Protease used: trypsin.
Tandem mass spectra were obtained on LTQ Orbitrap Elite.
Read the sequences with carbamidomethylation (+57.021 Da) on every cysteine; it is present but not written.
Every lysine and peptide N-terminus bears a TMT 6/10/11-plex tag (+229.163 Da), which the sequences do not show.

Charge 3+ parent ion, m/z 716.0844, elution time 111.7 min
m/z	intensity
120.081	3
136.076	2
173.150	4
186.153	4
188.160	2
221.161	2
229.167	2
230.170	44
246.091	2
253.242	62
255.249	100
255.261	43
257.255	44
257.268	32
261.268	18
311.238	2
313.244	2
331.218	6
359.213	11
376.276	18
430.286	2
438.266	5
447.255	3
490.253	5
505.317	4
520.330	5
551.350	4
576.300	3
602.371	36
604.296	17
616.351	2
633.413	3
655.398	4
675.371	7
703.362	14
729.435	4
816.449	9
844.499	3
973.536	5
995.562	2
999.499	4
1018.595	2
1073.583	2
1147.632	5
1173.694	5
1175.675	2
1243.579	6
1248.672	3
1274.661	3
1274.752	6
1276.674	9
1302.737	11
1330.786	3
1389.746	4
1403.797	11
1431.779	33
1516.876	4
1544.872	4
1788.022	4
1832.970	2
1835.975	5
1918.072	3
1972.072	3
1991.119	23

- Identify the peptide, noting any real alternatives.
  1. EMNVIKEEIPEK (99%)

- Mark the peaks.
  intact tag	230.17
y3	602.37
b8	1431.78
y1	376.28
b3	604.30
b4	703.36
b1	359.21
a8	1403.80
b7	1302.74
b5	816.45
a4	675.37
a7	1274.75
a1	331.22
b6	1173.69
b2	490.25
y6	973.54
y2	505.32
a9	1516.88
y11	1788.02
internal IKEE	729.44
b9	1544.87
y5	844.50
a3	576.30
y7	1330.79
internal KEE	616.35

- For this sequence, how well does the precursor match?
  The computed m/z is 716.0847; the error is therefore -0.5 ppm.